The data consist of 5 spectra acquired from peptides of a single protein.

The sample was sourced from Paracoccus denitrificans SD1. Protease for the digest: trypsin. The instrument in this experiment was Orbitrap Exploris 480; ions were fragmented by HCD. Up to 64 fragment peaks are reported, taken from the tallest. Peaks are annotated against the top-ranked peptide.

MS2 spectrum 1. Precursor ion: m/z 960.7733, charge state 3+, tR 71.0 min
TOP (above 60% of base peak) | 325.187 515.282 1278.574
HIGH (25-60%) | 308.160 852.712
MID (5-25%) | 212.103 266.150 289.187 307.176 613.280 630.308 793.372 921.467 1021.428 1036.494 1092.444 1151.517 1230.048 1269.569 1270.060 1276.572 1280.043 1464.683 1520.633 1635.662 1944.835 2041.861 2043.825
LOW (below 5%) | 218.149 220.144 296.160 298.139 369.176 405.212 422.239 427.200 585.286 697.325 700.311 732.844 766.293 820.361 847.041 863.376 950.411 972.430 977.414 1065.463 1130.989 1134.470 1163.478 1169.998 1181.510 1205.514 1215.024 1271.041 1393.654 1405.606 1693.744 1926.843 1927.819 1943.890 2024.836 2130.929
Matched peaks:
y2 +AK 218.149
y3 +A 289.187
y5 +PE 515.282
y6 +D 630.308
y7 +Y 793.372
y8 +K 921.467
y9 +D 1036.494
y10 +D 1151.517
y12 +IE 1393.654
y12^2 697.325
y13 +A 1464.683
y13^2 732.844
y15 +ND 1693.744
y17^2 +SY 972.430
y18^2 +W 1065.463
y19^2 +M 1130.989
y20^2 +T 1181.510
y21^2 +P 1230.048
y22^2 +P 1278.574
y22^3 852.712
b2 +NP 212.103
b3 +I 325.187
b4 +P 422.239
y6-NH3 613.280
y22-H2O^2 1269.569
y22-NH3^2 1270.060
b3-H2O 307.176
b3-NH3 308.160
b4-NH3 405.212
int. PPT 296.160
int. PEA 298.139
int. PEAA 369.176
int. PPTM 427.200
int. PPTMWS 700.311
ID: NPIPPTMWSYNDAIEDDKYDPEAAK
Estimated probability: 99%

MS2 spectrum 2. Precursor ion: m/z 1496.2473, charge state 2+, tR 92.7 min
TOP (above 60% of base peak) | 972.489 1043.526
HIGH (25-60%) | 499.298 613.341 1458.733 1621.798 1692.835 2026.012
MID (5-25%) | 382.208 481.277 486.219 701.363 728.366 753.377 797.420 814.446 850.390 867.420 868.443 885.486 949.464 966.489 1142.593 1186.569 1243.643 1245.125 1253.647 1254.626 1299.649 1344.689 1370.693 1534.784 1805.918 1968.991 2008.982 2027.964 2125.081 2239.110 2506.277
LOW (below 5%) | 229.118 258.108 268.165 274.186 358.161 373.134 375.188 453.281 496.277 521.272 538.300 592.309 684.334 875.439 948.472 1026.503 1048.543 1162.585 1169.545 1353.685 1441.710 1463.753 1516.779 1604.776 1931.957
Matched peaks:
y2 +VR 274.186
y4 +PQ 499.298
y5 +N 613.341
y6 +D 728.366
y7 +F 875.439
y8 +P 972.489
y9 +A 1043.526
y10 +V 1142.593
y11 +T 1243.643
y12 +T 1344.689
y13 +N 1458.733
y14 +Y 1621.798
y15 +A 1692.835
y16 +L 1805.918
y17 +Y 1968.991
y18 +G 2026.012
y19 +V 2125.081
y20 +N 2239.110
y23 +PGL 2506.277
y23^2 1253.647
b2 +LD 229.118
b3 +E 358.161
b4 +Q 486.219
b7 +PGL 753.377
b8 +N 867.420
b9 +V 966.489
b11 +GY 1186.569
b12 +L 1299.649
b13 +A 1370.693
y9-NH3 1026.503
y13-NH3 1441.710
y14-NH3 1604.776
y18-NH3 2008.982
y23-NH3^2 1245.125
b8-NH3 850.390
b9-H2O 948.472
b9-NH3 949.464
b11-NH3 1169.545
int. EQ 258.108
int. PGL 268.165
int. DEQ 373.134
int. PGLN 382.208
int. PGLNV 481.277
int. PGLNVG 538.300
ID: LDEQPGLNVGYLAYNTTVAPFDNPQVR
Estimated probability: 99%

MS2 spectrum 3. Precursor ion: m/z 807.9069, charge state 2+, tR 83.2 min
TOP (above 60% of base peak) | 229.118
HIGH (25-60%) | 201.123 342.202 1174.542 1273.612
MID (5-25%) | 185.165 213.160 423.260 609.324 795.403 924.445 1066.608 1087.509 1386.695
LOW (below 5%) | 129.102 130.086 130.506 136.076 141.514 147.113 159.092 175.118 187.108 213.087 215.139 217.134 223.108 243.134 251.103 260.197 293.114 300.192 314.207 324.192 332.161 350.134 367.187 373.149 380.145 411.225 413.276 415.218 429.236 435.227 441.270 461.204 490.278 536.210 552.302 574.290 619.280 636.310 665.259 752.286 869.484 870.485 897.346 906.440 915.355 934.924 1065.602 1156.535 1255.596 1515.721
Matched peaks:
y1 +K 147.113
y2 +L 260.197
y3 +Y 423.260
y4 +E 552.302
y5 +G 609.324
y6 +W 795.403
y7 +E 924.445
y8 +Y 1087.509
y9 +S 1174.542
y10 +V 1273.612
y11 +I 1386.695
b2 +VE 229.118
b3 +I 342.202
b4 +V 441.270
y1-H2O 129.102
y1-NH3 130.086
y7-H2O 906.440
y9-H2O 1156.535
y10-H2O 1255.596
b3-H2O 324.192
a2 201.123
a3 314.207
a4 413.276
int. IV-CO 185.165
int. VS 187.108
int. IV 213.160
int. EI-CO 215.139
int. SY-CO 223.108
int. EI 243.134
int. SY 251.103
int. YE 293.114
int. IVS 300.192
int. GEY 350.134
int. EWG 373.149
int. SYE 380.145
int. EIVS 429.236
int. YEWG 536.210
immonium Y 136.076
immonium W 159.092
ID: VEIVSYEWGEYLK
Estimated probability: 99%

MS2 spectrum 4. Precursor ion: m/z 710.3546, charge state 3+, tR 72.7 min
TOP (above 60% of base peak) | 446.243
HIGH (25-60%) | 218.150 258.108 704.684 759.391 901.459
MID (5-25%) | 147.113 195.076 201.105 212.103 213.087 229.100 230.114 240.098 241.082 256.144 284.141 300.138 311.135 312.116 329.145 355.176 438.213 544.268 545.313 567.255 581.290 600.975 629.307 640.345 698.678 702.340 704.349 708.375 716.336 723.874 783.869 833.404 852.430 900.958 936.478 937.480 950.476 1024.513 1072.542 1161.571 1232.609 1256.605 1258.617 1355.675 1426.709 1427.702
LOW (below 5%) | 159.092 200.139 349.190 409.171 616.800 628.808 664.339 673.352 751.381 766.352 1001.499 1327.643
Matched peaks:
y1 +K 147.113
y2 +A 218.150
y3 +M 349.190
y4 +P 446.243
y5 +V 545.313
y6 +Y 708.375
y8 +TQ 937.480
y9 +S 1024.513
y10 +H 1161.571
y10^2 581.290
y11 +A 1232.609
y12^2 +L 673.352
y13^2 +T 723.874
y14^2 +A 759.391
y15^2 +W 852.430
y16^2 +P 900.958
y16^3 600.975
y17^2 +A 936.478
b2 +QE 258.108
b3 +A 329.145
y2-H2O 200.139
y12-H2O^2 664.339
b2-H2O 240.098
b2-NH3 241.082
b3-H2O 311.135
b3-NH3 312.116
b4-NH3 409.171
b7-H2O 766.352
b9-H2O 950.476
b10-H2O^2 544.268
b13-H2O^2 702.340
b14-H2O^2 783.869
b15-H2O^2 833.404
a2 230.114
parent-H2O^3 704.349
parent-NH3^3 704.684
int. PM-CO 201.105
int. PM 229.100
int. PW-CO 256.144
int. PW 284.141
int. PMA 300.138
int. APW 355.176
int. PWATLA 640.345
immonium W 159.092
y16^2 M+1 901.459
ID: QEAPWATLAHSTQYVPMAK
Estimated probability: 99%

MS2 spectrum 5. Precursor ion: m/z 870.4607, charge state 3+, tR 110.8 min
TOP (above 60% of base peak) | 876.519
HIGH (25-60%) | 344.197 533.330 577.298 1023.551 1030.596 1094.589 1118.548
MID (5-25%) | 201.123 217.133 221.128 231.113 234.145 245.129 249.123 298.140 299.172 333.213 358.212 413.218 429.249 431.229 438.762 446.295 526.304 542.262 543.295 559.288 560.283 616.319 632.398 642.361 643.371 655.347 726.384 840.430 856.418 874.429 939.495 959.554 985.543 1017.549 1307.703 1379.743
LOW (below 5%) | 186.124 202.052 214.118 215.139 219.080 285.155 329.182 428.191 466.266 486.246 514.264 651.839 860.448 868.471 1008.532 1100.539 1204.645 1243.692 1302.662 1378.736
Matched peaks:
y2 +SK 234.145
y3 +V 333.213
y4 +I 446.295
y5 +S 533.330
y6 +V 632.398
y8 +PF 876.519
y8^2 438.762
y9 +M(ox) 1023.551
y10 +A 1094.589
y12 +NV 1307.703
y13 +A 1378.736
y16^2 +PFL 868.471
b2 +FT 249.123
b5 +LSQ 577.298
b8 +PEA 874.429
b10 +PF 1118.548
b12 +LA 1302.662
y4-NH3^2 215.139
y9-CH4SO 959.554
y10-CH4SO 1030.596
y19-NH3^2 1008.532
b2-H2O 231.113
b3-H2O 344.197
b4-H2O 431.229
b5-H2O 559.288
b8-H2O 856.418
b10-H2O 1100.539
a2 221.128
int. NV-CO 186.124
int. LS 201.123
int. NV 214.118
int. PF-CO 217.133
int. AM(ox) 219.080
int. PF 245.129
int. ANV 285.155
int. PEA 298.140
int. LAN 299.172
int. LSQ 329.182
int. PFL 358.212
int. APFL 429.249
int. PEAPF 542.262
int. PFLAN 543.295
int. PFLANV 642.361
int. PEAPFL 655.347
ID: FTLSQPEAPFLANVAM(ox)PFVSIVSK
Estimated probability: 99%

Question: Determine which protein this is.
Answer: Extracellular solute-binding protein, family 5 (Pden_1671, A1B2M4).

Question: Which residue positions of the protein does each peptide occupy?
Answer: FTLSQPEAPFLANVAMPFVSIVSK (166-189), LDEQPGLNVGYLAYNTTVAPFDNPQVR (285-311), NPIPPTMWSYNDAIEDDKYDPEAAK (337-361), VEIVSYEWGEYLK (407-419), QEAPWATLAHSTQYVPMAK (498-516).

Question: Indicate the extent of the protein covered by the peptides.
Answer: 108 of 538 residues, which is 20%.